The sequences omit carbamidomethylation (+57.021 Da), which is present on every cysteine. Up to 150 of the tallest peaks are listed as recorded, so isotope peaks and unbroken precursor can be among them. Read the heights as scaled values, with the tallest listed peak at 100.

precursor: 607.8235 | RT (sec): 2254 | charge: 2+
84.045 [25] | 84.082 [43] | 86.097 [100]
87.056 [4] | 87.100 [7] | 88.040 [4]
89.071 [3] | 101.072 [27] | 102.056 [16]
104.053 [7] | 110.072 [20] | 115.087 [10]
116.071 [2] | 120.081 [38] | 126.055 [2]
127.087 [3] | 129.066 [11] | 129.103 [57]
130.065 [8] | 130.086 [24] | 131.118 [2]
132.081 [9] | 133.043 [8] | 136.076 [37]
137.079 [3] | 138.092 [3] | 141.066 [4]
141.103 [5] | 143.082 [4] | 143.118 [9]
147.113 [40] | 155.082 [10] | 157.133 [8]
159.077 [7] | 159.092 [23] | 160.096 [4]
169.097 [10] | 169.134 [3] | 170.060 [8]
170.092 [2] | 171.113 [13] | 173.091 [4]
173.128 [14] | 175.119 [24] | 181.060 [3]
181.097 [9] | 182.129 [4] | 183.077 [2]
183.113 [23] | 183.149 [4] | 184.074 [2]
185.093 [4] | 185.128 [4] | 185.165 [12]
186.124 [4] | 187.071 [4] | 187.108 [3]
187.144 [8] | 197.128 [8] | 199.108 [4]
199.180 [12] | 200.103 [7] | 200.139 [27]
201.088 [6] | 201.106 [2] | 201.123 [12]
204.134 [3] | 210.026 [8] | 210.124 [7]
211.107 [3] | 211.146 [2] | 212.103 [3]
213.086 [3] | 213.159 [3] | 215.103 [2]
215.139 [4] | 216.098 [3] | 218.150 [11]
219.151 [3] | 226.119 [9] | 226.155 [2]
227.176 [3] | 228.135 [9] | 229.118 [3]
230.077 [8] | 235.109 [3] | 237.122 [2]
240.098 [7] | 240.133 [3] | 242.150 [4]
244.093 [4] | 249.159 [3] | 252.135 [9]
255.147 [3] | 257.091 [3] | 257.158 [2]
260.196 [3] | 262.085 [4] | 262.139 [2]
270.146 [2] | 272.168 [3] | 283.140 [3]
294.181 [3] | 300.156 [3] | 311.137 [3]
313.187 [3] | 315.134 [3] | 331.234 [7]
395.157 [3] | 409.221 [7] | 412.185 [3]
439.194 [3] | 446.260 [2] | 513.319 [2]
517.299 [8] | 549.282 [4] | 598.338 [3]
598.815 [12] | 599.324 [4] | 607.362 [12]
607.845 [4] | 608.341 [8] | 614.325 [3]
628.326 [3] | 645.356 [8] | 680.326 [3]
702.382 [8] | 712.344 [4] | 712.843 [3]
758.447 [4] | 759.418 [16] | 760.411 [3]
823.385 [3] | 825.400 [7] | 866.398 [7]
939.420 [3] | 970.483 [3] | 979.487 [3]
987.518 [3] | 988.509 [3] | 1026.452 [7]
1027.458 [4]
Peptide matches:
#1 QVDNLQADLAK - 99%
Share of listed intensity explained: 40%
Taxon: Phaeocystis antarctica
Observed mass: 1213.632 Da
Order taken from the database: Q1-V2, D3-N4
Labelled peaks: 84.045 (immonium Q-17), 84.082 (immonium K-17), 86.097 (immonium L/I), 87.056 (immonium N), 87.100 (immonium L/I M+1), 88.040 (immonium D), 101.072 (a1), 129.103 (y1-18), 130.086 (y1-17), 147.113 (y1), 200.139 (a2), 201.123 (y2-17), 210.124 (b2-18), 211.107 (b2-17), 218.150 (y2), 219.151 (y2 M+1), 228.135 (b2), 300.156 (ADL internal), 313.187 (LQA internal), 331.234 (y3), 439.194 (b4-18), 446.260 (y4), 517.299 (y5), 598.815 (parent-18^2), 628.326 (y6-17), 645.356 (y6), 758.447 (y7), 866.398 (b8-18), 970.483 (y9-17), 979.487 (b9-18), 987.518 (y9)

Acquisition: Source species: Phaeocystis antarctica. The proteins underwent trypsin digestion. Which instrument? Q Exactive.